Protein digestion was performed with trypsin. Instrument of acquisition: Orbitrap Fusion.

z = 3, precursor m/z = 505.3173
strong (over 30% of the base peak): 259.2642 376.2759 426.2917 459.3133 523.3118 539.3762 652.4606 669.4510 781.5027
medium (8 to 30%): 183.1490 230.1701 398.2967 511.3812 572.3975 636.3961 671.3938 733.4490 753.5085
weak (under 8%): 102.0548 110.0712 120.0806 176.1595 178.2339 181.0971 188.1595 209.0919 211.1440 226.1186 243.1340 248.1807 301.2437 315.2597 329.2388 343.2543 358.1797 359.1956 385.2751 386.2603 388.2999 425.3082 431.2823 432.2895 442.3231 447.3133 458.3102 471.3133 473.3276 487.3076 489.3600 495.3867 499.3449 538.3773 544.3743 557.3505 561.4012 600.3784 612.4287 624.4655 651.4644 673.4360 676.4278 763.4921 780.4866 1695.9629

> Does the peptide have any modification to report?
Yes, the peptide is modified: a TMT 6/10/11-plex tag on the N-terminus, oxidation on M8 and a TMT 6/10/11-plex tag on K9.

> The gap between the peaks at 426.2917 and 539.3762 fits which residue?
Observed difference: 113.0845. Matching residue: leucine or isoleucine (L/I). Residue mass: 113.0841.

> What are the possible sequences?
[+229.1629]-PVLLEPIM[+15.9949]K[+229.1629]
Assignment confidence: high
Not ruled out: -

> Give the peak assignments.
Imm-E: 102.05
internal PI-CO: 183.15
internal PI: 211.14
tag ion: 230.17
internal LE: 243.13
internal PIM[+15.9949]: 358.18
y1: 376.28
a2: 398.30
b2: 426.29
y2-CH4SO: 459.31
a3: 511.38
y2: 523.31
b3: 539.38
y3-CH4SO: 572.40
a4: 624.47
y3: 636.40
b4: 652.46
y4-CH4SO: 669.45
y4: 733.45
a5: 753.51
b5-H2O: 763.49
b5: 781.50

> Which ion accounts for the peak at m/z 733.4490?
The peak at m/z 733.4490 belongs to y4, i.e. the last 4 residues (PIMK), charge 1+.

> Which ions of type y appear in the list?
y1, y2, y3 and y4.

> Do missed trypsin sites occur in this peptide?
None present.

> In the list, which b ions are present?
b2, b3, b4 and b5.